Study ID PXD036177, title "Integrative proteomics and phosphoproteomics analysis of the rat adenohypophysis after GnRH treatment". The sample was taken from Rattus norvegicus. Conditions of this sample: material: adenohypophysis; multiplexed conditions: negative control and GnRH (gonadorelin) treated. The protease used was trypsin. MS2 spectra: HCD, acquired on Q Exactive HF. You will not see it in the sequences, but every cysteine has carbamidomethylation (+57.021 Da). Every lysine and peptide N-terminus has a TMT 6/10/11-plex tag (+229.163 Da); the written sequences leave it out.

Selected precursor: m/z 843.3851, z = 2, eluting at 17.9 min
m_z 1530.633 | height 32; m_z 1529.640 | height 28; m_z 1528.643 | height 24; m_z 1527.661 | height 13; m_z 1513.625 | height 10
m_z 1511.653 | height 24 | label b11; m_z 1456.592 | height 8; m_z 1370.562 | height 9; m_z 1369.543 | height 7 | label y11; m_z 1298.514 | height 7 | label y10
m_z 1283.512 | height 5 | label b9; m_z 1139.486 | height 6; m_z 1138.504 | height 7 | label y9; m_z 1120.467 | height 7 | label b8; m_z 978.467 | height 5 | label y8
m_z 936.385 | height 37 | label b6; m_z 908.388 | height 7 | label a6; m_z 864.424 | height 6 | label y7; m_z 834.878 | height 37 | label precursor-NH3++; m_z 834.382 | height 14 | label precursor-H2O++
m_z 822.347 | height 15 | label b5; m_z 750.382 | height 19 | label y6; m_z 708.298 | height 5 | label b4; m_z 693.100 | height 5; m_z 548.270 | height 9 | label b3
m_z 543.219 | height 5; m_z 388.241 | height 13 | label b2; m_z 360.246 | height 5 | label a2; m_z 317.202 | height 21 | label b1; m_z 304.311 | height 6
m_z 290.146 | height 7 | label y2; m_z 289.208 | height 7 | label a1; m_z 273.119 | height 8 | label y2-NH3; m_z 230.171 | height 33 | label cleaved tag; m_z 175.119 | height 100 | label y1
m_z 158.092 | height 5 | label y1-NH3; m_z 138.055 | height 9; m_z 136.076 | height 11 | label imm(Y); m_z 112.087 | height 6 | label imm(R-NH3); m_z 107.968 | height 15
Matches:
1. SACCNNPSYIDR	0.99
PTMs: only the fixed ones; Molecular formula: C65[13C]4H109N20[15N]O24S2; Intensity explained: 72%; Backbone bonds with an ion: 10 of 11; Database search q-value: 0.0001; Measured neutral mass: 1684.756 Da